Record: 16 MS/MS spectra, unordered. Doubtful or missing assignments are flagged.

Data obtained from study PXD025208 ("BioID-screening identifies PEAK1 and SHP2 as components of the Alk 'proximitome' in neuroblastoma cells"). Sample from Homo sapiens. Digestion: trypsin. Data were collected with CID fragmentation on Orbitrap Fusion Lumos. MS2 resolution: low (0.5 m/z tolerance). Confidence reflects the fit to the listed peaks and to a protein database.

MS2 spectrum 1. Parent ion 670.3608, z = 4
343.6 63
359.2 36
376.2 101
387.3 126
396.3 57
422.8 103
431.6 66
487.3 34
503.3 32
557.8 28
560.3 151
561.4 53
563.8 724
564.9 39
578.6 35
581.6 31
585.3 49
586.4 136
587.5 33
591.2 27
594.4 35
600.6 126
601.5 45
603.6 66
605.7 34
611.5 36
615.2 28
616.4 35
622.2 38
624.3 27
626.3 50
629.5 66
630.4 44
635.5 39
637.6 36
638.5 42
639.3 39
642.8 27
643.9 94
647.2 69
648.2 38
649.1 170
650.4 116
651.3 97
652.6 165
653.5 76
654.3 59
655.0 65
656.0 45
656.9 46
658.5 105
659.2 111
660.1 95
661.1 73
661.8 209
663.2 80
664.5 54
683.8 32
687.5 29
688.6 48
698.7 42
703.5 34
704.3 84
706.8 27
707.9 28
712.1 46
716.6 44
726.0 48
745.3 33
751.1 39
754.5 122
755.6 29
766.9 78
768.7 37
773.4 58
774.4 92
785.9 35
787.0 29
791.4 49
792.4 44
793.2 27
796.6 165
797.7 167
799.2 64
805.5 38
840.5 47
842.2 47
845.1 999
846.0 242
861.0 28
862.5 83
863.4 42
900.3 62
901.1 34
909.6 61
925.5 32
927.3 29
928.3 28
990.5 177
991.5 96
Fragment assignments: y3 +PSR (359.2); y5 +PE (585.3); y8 2+ +PGK(+304.21) (586.4); y12 2+ (796.6); y13 2+ +P (845.1); y13 3+ (563.8); y16 3+ +SAQ (659.2); b1 +(+304.21)-A (376.2); b3 +PS (560.3); b5 +SG (704.3); b6 +S (791.4); b7 +A (862.5); b8 +Q (990.5); b13 2+ (754.5); b18 3+ or b6-NH3 (774.4); b3 isotope (561.4); b7 isotope (863.4); b8 isotope (991.5)
Peptide call: (+304.21)-APSSGSAQPPEGHPGK(+304.21)PEPSR
Certainty: probable, 95%

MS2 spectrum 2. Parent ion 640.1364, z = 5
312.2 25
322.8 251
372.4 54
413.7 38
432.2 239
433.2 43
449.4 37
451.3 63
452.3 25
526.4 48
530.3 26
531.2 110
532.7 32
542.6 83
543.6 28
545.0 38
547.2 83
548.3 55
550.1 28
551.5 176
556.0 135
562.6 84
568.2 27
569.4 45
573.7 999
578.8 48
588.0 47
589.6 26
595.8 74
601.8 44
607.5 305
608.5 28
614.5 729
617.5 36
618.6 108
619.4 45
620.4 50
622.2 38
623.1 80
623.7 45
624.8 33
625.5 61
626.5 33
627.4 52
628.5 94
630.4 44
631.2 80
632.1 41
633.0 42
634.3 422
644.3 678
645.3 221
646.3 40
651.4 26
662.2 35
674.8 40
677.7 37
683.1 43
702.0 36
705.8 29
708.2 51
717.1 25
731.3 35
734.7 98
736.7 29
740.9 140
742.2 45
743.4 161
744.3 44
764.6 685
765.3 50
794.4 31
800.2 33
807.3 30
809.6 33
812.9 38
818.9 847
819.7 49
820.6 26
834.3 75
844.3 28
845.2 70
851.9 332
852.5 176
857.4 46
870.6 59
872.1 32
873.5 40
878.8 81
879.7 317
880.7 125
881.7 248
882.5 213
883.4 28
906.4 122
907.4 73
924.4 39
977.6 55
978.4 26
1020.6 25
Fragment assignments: nothing assigned
Peptide call: no peptide assigned

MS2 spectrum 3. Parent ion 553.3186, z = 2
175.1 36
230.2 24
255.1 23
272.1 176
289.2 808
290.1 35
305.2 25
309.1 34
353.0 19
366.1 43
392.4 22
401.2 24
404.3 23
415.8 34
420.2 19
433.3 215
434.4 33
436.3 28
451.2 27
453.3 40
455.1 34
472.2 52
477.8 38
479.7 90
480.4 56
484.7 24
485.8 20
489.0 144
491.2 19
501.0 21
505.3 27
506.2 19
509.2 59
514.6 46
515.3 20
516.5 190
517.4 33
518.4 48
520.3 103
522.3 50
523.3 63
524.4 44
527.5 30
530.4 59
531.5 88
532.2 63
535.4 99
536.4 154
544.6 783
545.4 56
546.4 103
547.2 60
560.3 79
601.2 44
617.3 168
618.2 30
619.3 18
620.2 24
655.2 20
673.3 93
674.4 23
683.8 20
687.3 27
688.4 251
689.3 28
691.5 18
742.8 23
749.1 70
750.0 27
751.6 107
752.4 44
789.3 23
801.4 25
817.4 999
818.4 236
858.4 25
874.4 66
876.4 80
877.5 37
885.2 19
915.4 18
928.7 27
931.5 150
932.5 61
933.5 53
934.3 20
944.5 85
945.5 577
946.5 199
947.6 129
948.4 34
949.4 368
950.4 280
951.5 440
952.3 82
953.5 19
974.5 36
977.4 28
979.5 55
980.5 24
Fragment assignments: y1 +R (175.1); y2 +N (289.2); y5 +AAE (560.3); y6 +L (673.3); b1 +(+304.21)-Q (433.3); b2 +L (546.4); b3 +A (617.3); b4 +A (688.4); b5 +E (817.4); b6 +N (931.5); y2-NH3 (272.1); y4-NH3 (472.2); a2 (518.4); precursor-H2O 2+ (544.6); b1 isotope (434.4); b3 isotope (618.2); y6 isotope (674.4); b4 isotope (689.3); b5 isotope (818.4); b6 isotope (932.5)
Peptide call: (+304.21)-QLAAENR
Certainty: likely, 75%

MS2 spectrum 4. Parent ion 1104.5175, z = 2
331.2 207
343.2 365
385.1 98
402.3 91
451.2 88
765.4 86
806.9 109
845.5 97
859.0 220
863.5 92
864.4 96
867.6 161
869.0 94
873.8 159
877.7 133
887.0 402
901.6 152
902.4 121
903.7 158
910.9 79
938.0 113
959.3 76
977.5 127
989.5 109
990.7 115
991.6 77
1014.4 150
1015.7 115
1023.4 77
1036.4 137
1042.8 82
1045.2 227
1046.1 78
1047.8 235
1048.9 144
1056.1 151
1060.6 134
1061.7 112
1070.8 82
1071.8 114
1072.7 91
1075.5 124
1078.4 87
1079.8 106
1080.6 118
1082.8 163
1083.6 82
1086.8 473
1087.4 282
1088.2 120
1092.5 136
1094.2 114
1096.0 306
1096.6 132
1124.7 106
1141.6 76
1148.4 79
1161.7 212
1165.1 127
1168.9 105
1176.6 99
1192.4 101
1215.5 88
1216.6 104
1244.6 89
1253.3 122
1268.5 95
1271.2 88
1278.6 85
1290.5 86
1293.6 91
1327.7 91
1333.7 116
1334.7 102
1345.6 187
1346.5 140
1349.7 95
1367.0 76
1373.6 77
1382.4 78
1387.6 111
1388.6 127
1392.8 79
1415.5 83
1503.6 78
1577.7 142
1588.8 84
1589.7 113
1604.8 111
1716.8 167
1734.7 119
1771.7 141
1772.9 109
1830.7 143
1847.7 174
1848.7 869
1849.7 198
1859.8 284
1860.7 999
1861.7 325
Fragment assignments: nothing assigned
Peptide call: no reliable match

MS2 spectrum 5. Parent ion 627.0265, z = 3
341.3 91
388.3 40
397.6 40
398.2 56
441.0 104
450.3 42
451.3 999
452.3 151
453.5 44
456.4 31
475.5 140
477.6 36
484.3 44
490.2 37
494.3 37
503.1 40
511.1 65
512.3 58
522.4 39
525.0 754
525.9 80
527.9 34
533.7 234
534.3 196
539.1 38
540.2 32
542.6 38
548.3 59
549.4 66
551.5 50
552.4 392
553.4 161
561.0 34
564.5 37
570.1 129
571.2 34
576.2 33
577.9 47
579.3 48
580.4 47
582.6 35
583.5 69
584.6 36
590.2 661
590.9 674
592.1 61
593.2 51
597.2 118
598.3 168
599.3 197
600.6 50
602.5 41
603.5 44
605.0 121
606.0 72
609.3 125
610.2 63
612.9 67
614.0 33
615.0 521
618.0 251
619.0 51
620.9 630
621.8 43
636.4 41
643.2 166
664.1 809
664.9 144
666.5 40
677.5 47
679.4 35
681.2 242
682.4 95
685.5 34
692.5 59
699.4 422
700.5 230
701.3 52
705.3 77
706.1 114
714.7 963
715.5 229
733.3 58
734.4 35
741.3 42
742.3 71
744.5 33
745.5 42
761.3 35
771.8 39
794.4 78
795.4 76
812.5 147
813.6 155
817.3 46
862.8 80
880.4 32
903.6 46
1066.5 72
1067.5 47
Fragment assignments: nothing assigned
Peptide call: no confident match

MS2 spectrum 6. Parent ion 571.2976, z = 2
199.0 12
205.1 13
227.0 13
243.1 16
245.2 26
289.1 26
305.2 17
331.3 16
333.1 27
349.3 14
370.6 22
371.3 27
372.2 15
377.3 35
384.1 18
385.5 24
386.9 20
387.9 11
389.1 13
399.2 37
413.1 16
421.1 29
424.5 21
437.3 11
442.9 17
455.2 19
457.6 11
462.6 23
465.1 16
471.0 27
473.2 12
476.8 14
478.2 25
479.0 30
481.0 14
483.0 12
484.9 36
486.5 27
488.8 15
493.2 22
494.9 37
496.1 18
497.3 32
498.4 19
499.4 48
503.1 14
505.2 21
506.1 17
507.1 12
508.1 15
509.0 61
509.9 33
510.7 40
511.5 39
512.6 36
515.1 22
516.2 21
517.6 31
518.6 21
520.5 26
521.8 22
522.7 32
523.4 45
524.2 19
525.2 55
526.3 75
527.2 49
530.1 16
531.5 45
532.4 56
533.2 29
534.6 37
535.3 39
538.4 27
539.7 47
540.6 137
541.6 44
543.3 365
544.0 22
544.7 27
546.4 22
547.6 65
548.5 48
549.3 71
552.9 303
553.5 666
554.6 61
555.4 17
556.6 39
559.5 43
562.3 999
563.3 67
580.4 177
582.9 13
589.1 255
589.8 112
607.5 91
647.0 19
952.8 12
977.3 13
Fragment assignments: nothing assigned
Peptide call: unassigned

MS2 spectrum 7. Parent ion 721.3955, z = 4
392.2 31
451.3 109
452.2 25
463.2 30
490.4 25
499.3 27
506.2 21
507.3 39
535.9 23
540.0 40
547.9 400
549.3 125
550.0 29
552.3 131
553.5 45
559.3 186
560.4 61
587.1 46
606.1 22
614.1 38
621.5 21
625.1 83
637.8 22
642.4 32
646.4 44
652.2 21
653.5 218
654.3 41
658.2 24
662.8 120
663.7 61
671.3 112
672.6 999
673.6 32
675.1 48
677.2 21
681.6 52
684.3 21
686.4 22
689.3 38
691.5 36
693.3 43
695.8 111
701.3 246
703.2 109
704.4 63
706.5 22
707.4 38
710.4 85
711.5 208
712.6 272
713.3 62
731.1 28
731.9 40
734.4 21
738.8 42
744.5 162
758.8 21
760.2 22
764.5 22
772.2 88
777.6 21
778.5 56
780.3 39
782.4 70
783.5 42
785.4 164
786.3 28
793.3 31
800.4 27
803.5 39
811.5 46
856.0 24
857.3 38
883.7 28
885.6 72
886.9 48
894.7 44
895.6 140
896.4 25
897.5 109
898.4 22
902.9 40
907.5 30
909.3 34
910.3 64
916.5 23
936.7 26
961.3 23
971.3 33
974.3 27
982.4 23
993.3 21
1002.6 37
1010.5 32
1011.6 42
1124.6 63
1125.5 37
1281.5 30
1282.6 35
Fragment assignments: y1 +K(+304.21) (451.3); y2 +T (552.3); y3 +T (653.5); y4 +E (782.4); y5 +D (897.5); y6 +L (1010.5); y7 +N (1124.6); b4 2+ (547.9); b7 2+ +PDD (711.5); b9 3+ +SH (549.3); b11 3+ +LN (625.1); b12 3+ +L (662.8); b13 3+ +D (701.3); y1 isotope (452.2); y2 isotope (553.5); y3 isotope (654.3); y4 isotope (783.5); y5 isotope (898.4); y7 isotope (1125.5)
Peptide call: (+304.21)-K(+304.21)ELDPDDSHLNLDETTK(+304.21)
Certainty: probable, 95%

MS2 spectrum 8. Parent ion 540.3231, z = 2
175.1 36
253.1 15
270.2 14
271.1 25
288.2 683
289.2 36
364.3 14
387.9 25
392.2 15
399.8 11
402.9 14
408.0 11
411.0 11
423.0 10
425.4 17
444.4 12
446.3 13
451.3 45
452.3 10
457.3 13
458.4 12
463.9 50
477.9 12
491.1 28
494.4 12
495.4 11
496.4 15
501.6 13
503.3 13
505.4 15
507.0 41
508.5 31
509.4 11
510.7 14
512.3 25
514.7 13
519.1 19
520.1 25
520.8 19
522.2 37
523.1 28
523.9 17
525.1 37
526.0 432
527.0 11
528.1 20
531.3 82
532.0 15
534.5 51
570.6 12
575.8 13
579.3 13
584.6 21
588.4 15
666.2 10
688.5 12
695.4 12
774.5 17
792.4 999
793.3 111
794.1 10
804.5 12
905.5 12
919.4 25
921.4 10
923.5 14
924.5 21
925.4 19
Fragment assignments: y1 +R (175.1); y2 +I (288.2); b5 (792.4); y2-NH3 (271.1); precursor-H2O 2+ (531.3); b5 isotope (793.3)
Peptide call: (+304.21)-SVSVDIR
Certainty: unlikely, 30%

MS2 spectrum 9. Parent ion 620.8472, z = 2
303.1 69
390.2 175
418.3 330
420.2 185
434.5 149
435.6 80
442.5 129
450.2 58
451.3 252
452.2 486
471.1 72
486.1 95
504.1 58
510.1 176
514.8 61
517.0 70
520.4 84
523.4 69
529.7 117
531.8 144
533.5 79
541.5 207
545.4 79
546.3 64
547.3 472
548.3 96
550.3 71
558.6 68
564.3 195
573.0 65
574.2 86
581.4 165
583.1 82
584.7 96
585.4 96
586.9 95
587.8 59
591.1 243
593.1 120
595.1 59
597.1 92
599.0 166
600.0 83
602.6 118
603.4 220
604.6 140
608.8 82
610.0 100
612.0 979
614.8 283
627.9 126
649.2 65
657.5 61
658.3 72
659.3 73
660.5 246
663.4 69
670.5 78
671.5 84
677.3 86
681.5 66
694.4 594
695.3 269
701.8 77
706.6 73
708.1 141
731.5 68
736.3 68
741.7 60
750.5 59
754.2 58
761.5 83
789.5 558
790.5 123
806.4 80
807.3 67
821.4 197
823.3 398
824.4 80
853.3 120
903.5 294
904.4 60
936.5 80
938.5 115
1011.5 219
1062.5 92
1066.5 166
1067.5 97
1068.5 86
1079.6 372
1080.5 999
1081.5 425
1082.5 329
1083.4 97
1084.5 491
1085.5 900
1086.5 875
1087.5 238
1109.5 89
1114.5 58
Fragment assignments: y3 +NYR (452.2); y4 +E (581.4); y5 +L (694.4); y6 +E (823.3); b1 +(+304.21)-I (418.3); b2 +E (547.3); b3 +L (660.5); b4 +E (789.5); b5 +N (903.5); b6 +Y (1066.5); y4-NH3 (564.3); y5-NH3 (677.3); y6-NH3 (806.4); a1 (390.2); precursor-H2O 2+ (612.0); b2 isotope (548.3); y5 isotope (695.3); b4 isotope (790.5); y6 isotope (824.4); b5 isotope (904.4); b6 isotope (1067.5)
Peptide call: (+304.21)-IELENYR
Certainty: probable, 85%

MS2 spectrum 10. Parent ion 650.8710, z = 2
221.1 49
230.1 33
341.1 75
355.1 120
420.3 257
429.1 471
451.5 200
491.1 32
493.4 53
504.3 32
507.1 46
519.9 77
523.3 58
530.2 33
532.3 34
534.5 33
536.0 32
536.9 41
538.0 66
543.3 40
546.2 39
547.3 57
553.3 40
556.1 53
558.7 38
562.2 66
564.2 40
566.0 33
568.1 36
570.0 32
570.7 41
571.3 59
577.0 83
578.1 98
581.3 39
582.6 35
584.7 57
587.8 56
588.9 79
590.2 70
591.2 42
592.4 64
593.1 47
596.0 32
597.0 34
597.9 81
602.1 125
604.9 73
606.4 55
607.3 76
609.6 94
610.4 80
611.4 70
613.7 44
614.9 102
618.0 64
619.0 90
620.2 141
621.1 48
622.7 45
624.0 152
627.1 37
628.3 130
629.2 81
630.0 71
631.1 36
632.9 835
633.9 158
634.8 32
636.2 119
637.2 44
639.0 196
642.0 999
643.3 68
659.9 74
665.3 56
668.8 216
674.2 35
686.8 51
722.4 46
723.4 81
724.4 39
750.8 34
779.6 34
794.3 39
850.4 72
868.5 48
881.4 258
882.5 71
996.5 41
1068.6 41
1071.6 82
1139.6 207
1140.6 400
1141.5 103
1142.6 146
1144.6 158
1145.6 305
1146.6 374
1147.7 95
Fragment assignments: y1 +K(+304.21) (451.5); y3 +GQ (636.2); y4 +S (723.4); y6 +SA (881.4); b1 +(+304.21)-D (420.3); b2 +S (507.1); b3 +A (578.1); b4 +S (665.3); b5 +G (722.4); b6 +Q (850.4); precursor-H2O 2+ (642.0); y3 isotope (637.2); y4 isotope (724.4); y6 isotope (882.5)
Peptide call: (+304.21)-DSASGQK(+304.21)
Certainty: likely, 75%

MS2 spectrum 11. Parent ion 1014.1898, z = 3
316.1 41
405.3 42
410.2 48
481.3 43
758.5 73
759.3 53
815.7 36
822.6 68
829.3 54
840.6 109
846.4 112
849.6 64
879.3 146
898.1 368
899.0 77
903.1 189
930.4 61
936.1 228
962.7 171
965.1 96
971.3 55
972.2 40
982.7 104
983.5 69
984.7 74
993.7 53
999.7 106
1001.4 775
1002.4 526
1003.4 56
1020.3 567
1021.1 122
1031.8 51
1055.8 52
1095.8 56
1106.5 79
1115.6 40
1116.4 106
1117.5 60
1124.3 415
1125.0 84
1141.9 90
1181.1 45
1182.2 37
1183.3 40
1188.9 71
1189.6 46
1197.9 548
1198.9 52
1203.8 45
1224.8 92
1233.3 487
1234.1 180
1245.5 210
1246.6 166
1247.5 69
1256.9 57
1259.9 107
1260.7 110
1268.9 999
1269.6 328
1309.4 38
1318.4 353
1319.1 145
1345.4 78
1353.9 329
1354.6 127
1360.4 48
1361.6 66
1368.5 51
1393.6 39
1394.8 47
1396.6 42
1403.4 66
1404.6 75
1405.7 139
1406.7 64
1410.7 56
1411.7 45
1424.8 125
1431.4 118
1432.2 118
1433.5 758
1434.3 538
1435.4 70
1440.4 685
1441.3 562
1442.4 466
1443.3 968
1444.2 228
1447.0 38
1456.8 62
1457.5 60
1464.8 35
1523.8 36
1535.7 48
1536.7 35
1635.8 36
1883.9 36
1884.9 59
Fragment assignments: nothing assigned
Peptide call: not identified

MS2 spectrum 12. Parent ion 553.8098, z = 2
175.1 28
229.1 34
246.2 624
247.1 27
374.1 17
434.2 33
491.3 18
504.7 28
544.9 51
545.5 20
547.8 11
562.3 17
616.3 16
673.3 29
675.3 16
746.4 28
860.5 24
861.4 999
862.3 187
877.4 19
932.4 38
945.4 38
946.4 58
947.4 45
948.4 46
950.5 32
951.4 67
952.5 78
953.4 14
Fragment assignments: y1 +R (175.1); y2 +A (246.2); y6 (673.3); b1 +(+304.21)-E (434.2); b2 +Q (562.3); b3 +L (675.3); b4 +A (746.4); b5 +D (861.4); b6 +A (932.4); y2-NH3 (229.1); precursor-H2O 2+ (544.9); b5 isotope (862.3)
Peptide call: (+304.21)-EQLADAR
Certainty: probable, 85%

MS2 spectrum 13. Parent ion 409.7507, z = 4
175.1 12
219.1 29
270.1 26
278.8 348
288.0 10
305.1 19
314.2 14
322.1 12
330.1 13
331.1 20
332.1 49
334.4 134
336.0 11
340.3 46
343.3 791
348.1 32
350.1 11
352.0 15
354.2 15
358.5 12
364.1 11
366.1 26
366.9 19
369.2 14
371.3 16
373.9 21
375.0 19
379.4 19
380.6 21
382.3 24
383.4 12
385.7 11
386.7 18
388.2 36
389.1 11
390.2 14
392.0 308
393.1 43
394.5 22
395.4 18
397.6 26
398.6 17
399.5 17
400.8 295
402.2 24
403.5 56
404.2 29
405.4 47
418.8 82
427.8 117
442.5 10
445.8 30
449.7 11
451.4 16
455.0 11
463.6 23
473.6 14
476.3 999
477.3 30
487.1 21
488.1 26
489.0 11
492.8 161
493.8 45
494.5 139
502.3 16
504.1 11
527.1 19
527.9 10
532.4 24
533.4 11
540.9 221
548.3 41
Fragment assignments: y4 2+ (278.8); y5 2+ +E (343.3); y6 2+ +D (400.8); b1 +(+304.21)-V (404.2); b2 2+ +K(+304.21) (418.8); b3 2+ +D (476.3); b4 2+ +E (540.9); y5-H2O 2+ (334.4)
Peptide call: (+304.21)-VK(+304.21)DEPQRR
Certainty: likely, 80%

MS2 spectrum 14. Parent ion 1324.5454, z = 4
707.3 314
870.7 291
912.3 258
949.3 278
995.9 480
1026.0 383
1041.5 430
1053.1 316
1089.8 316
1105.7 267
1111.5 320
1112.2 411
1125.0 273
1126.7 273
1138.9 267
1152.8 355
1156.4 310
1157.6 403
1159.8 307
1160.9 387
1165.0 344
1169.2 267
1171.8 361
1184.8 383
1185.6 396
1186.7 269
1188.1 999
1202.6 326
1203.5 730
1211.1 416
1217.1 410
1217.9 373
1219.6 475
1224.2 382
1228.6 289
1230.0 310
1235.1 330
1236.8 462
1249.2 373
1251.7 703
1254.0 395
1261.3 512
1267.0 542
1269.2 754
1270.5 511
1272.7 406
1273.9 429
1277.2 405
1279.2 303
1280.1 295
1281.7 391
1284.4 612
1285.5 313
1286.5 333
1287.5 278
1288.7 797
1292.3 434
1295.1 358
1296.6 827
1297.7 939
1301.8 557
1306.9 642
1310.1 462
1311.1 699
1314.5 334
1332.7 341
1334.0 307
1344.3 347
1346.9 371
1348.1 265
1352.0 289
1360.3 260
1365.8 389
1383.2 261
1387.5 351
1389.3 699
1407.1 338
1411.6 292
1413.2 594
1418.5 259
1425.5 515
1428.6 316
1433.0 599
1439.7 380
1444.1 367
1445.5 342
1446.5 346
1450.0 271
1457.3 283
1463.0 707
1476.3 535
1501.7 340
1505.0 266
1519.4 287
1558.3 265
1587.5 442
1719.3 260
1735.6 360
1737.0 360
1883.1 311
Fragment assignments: nothing assigned
Peptide call: unassigned

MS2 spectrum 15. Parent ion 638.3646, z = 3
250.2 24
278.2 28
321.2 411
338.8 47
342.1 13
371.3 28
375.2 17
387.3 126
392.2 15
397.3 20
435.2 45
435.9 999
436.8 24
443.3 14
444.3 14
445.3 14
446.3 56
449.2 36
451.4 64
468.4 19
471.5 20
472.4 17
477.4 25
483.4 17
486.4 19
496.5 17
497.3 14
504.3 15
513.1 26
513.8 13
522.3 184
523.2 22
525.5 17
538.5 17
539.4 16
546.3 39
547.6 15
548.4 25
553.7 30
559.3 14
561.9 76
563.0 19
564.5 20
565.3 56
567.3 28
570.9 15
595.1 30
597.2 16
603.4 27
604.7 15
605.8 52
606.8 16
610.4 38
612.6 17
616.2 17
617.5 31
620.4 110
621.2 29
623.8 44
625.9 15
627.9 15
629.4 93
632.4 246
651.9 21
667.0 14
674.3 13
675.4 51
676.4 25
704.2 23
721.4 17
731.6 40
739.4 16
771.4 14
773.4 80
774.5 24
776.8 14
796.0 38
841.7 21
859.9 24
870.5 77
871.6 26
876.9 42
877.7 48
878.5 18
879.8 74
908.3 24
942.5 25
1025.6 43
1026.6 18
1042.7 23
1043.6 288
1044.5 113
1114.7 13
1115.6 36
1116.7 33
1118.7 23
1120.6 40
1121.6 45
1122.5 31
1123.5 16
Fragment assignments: y1 +K(+304.21) (451.4); y4 +PPQ (773.4); y4 2+ (387.3); y5 +P (870.5); y5 2+ (435.9); b2 +(+304.21)-YV (567.3); b6 (942.5); b7 +T (1043.6); b7 2+ (522.3); precursor-H2O 3+ (632.4); y4 isotope (774.5); y5 isotope (871.6); b7 isotope (1044.5)
Peptide call: (+304.21)-YVGFGNTPPPQK(+304.21)
Certainty: probable, 95%

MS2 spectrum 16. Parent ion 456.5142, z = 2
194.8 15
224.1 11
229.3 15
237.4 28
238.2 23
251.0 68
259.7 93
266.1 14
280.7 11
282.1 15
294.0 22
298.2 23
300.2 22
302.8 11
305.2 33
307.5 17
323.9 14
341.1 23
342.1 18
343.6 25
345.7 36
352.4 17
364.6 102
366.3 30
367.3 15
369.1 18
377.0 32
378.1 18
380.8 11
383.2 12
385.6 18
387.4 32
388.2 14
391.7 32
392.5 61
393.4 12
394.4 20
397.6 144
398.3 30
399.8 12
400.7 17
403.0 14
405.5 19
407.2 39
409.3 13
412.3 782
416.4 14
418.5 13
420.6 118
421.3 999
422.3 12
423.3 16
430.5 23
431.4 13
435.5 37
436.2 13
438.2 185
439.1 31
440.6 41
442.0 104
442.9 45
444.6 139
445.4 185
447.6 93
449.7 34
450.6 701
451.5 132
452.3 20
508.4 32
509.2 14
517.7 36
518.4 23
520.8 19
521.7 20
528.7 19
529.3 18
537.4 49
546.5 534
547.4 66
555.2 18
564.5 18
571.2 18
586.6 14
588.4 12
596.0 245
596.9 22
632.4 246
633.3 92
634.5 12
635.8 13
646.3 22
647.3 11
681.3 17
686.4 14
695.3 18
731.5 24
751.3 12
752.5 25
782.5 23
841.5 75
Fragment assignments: nothing assigned
Peptide call: none found